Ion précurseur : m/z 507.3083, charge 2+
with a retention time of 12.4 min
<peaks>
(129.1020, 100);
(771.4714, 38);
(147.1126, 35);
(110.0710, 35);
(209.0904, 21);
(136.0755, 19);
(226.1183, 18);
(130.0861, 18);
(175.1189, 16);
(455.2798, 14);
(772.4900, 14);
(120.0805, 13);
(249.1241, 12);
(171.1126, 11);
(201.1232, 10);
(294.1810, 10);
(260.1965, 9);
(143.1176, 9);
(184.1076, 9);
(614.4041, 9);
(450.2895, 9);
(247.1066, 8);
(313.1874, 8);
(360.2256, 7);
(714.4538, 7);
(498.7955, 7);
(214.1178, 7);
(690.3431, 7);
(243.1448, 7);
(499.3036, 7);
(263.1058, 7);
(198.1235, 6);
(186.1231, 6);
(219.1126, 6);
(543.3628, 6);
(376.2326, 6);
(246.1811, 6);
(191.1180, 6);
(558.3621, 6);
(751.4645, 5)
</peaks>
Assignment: NKGGVVVNVK
Estimated probability: 0.99
Modifications: none | Monoisotopic mass: 1012.6029 Da | Precursor error: -0.9 ppm | Explained intensity: 49% | Backbone bonds with an ion: 7 of 9
Peak identities: y1-H2O at 129.1020, y1-NH3 at 130.0861, y1 at 147.1126, int GGV at 214.1178, b2-NH3 at 226.1183, b2 at 243.1448, y2 at 246.1811, int VVN at 313.1874, y3 at 360.2256, y9++ at 450.2895, precursor-NH3++ at 498.7955, y5 at 558.3621, y7 at 714.4538, y8 at 771.4714

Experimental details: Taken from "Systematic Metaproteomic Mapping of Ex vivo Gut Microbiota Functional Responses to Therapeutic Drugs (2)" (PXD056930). Recorded for this sample: organism: human gut metagenome; material: feces (ex vivo cultured gut microbiota). Enzyme used for proteolysis: trypsin. The measurements used Orbitrap Exploris 480 as the mass spectrometer and HCD for fragmentation.